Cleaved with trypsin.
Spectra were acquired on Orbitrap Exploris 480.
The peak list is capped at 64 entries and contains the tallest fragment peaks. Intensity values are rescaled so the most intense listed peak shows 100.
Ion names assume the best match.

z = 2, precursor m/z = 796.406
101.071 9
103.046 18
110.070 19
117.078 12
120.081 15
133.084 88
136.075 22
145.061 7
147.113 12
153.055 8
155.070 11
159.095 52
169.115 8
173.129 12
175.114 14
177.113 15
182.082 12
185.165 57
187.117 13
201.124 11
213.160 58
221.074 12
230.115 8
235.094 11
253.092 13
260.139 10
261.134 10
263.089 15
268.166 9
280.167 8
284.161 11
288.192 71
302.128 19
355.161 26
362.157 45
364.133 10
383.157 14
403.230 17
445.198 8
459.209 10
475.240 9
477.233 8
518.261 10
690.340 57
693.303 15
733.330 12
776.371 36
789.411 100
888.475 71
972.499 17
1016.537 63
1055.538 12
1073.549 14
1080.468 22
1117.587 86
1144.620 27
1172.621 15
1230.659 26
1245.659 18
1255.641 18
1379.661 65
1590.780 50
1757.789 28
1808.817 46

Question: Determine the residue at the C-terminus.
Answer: That is arginine (R).

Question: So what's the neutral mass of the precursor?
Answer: Applying (m/z − 1.00728) × 2 yields 1590.797 Da.

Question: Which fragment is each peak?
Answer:
ion	m/z
y(3) +DLR	403.230
y(4) +D	518.261
y(6) +TA	690.340
y(7) +V	789.411
y(8) +V	888.475
y(9) +Q	1016.537
y(10) +T	1117.587
y(11) +L	1230.659
y(12) +C[+45.9877]	1379.661
b(2) +IV	213.160
b(3) +C[+45.9877]	362.157
b(4) +L	475.240
a(2)	185.165
internal VT-28	173.129
internal VT	201.124
internal TQ	230.115
internal C[+45.9877]L-28	235.094
internal C[+45.9877]L	263.089
internal C[+45.9877]LT	364.133
imm. Q	101.071

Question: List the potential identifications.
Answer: IVC[+45.9877]LTQVVTADDLR (confidence 0.90)

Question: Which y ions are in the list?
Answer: y3, y4, y6, y7, y8, y9, y10, y11 and y12.

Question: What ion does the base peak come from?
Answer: The peak at m/z 789.411 is assigned to y(7), which represents the last 7 residues (VTADDLR), charge 1+.

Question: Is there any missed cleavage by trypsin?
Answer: No missed sites.